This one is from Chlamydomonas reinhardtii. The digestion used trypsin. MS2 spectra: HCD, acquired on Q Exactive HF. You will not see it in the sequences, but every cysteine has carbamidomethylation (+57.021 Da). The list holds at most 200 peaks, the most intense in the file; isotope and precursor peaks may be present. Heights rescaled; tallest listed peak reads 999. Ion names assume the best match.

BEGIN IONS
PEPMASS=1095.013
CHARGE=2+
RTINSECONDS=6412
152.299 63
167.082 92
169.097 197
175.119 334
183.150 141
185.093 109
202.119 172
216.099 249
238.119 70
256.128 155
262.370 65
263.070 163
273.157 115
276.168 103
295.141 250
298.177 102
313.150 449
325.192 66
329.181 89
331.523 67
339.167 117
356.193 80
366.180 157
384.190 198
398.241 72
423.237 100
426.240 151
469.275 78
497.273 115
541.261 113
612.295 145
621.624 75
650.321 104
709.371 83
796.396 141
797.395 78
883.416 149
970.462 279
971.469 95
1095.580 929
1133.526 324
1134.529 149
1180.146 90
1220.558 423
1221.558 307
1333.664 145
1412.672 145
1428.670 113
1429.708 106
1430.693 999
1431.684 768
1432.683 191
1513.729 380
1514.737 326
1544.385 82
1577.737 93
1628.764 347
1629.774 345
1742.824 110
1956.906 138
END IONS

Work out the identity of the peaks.
m/z 167.082: internal-PS-H2O
m/z 169.097: b2
m/z 175.119: y1
m/z 185.093: internal-PS
m/z 216.099: internal-SQ
m/z 238.119: b3-H2O
m/z 256.128: b3
m/z 263.070: internal-DM(ox)
m/z 276.168: y2
m/z 295.141: internal-PSQ-H2O
m/z 298.177: internal-PLS
m/z 313.150: internal-PSQ
m/z 329.181: internal-SQL
m/z 356.193: a4
m/z 366.180: b4-H2O
m/z 384.190: b4
m/z 423.237: y3
m/z 469.275: a5
m/z 497.273: b5
m/z 541.261: internal-PSQLD
m/z 612.295: b6
m/z 709.371: y6
m/z 796.396: y7
m/z 797.395: y7 M+1
m/z 970.462: y9
m/z 971.469: y9 M+1
m/z 1133.526: y10
m/z 1134.529: y10 M+1
m/z 1220.558: y11
m/z 1221.558: y11 M+1
m/z 1412.672: y13-H2O
m/z 1430.693: y13
m/z 1513.729: y14-CH4SO
m/z 1514.737: y14-CH4SO M+1
m/z 1577.737: y14
m/z 1628.764: y15-CH4SO
m/z 1629.774: y15-CH4SO M+1

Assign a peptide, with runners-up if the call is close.
APSQLDM(ox)PLSYSSSSQAFTR (0.99)

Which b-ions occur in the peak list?
b2, b3, b4, b5 and b6.